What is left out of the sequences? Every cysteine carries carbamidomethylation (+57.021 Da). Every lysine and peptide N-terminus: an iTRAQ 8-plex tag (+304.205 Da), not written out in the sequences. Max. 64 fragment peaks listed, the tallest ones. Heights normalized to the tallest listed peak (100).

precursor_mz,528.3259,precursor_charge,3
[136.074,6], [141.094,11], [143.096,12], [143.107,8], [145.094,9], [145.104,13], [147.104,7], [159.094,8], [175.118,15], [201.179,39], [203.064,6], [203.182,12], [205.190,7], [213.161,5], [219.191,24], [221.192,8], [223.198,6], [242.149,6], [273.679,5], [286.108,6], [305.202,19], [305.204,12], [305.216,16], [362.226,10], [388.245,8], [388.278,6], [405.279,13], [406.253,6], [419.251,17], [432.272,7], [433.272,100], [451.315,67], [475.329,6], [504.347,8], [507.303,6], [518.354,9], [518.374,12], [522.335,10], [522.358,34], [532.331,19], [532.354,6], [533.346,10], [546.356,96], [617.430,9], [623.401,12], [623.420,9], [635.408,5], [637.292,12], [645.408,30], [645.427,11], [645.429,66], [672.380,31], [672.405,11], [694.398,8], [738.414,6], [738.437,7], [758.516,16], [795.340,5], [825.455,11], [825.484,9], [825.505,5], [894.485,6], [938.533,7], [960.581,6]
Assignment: QLVLSDTAK
Probability correct: 99%
Modifications: only the fixed ones
Share of listed intensity explained: 43%
Cleavages seen: 8 of 8
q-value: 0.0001
Measured neutral mass: 1581.956 Da
Stretches of unproven order: none
Assigned peaks: y1 451.315; y2 522.358; y3 623.401; y4 738.437; y5 825.455; y6 938.533; b1 433.272; b2 546.356; b3 645.427; b4 758.516; b6 960.581; y2-H2O 504.347; a1 405.279; a2 518.354; a3 617.430; internal LV 213.161; intact tag 305.216

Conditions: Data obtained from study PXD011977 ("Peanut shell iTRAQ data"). The origin of the sample is Arachis hypogaea. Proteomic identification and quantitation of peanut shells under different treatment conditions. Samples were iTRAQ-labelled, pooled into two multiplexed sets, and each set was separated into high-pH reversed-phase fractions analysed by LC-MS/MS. Experimental condition: run type: fraction series; material: shell; extract: high-pH reversed-phase peptide fraction; itraq channels: mixed treatment conditions. Digestion: trypsin. These spectra were measured on TripleTOF 5600.